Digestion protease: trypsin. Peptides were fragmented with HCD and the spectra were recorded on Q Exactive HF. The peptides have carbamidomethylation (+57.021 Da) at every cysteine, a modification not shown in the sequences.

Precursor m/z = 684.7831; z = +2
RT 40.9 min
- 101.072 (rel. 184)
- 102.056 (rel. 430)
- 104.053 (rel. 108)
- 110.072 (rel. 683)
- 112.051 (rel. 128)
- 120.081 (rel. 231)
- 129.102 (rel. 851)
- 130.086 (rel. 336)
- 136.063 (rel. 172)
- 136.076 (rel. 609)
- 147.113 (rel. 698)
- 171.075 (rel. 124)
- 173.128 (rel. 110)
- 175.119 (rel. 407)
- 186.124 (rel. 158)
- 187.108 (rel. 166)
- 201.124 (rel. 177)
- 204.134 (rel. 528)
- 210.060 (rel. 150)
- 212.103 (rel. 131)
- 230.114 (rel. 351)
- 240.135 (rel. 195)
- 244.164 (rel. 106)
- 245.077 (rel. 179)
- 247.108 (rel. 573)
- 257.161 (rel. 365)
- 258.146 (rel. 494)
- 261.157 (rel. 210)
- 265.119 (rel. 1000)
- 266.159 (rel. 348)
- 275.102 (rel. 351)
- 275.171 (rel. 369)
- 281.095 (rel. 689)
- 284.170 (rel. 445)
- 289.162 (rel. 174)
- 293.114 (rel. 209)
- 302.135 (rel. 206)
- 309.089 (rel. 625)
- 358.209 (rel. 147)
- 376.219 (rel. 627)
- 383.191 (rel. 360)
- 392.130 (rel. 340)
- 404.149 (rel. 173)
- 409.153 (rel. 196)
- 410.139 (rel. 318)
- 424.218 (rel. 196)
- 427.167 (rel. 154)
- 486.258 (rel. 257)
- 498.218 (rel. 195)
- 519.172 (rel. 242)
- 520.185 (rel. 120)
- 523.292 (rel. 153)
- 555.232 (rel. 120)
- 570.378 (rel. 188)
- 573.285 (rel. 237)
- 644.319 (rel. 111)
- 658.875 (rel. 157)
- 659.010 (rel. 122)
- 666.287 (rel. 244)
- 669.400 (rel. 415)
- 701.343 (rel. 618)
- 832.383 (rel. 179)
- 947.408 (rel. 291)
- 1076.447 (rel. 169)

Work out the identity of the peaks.
147.113 = y(1) +K | 284.170 = y(2) +H | 573.285 = y(5) +SAM | 644.319 = y(6) +A | 701.343 = y(7) +G | 832.383 = y(8) +M | 947.408 = y(9) +D | 1076.447 = y(10) +E | 293.114 = b(2) +EY | 129.102 = y(1)-H2O | 130.086 = y(1)-NH3 | 266.159 = y(2)-H2O | 275.102 = b(2)-H2O | 404.149 = b(3)-H2O | 519.172 = b(4)-H2O | 102.056 = a(1) | 265.119 = a(2) | 212.103 = internal ASA-H2O | 230.114 = internal ASA | 104.053 = Imm-M | 110.072 = Imm-H | 136.076 = Imm-Y

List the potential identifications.
EYEDMGASAMHK (prob. 0.99)